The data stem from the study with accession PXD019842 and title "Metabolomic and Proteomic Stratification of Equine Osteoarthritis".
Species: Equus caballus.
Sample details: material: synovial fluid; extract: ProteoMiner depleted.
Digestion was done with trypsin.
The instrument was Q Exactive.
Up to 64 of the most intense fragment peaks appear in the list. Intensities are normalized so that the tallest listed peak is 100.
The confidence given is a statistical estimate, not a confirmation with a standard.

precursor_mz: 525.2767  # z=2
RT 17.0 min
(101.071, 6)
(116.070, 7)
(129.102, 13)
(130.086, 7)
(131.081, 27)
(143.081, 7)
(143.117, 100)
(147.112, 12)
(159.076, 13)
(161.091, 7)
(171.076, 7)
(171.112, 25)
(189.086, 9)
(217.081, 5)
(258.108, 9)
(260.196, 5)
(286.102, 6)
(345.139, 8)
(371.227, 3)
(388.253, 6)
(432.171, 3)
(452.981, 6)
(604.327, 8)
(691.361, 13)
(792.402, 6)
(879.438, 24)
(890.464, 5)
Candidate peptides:
- AVSTSSEQLK, probability 0.99
Modifications: none
Calculated monoisotopic mass: 1048.5401 Da
Share of listed intensity explained: 80%
Protein match: Calpastatin (CAST, A0A3Q2LD09)
Residues: 151-160
Taxon: Equus caballus
Measured neutral mass: 1048.539 Da
Peak assignments:
(101.071, 6) [imm. Q]
(116.070, 7) [n/a]
(129.102, 13) [y(1)-H2O]
(130.086, 7) [y(1)-NH3]
(131.081, 27) [n/a]
(143.081, 7) [n/a]
(143.117, 100) [a(2)]
(147.112, 12) [y(1)]
(159.076, 13) [n/a]
(161.091, 7) [internal ST-CO]
(171.076, 7) [internal ST-H2O]
(171.112, 25) [b(2)]
(189.086, 9) [internal ST]
(217.081, 5) [internal SE]
(258.108, 9) [internal EQ]
(260.196, 5) [y(2)]
(286.102, 6) [n/a]
(345.139, 8) [internal SEQ]
(371.227, 3) [y(3)-NH3]
(388.253, 6) [y(3)]
(432.171, 3) [internal SSEQ]
(452.981, 6) [n/a]
(604.327, 8) [y(5)]
(691.361, 13) [y(6)]
(792.402, 6) [y(7)]
(879.438, 24) [y(8)]
(890.464, 5) [n/a]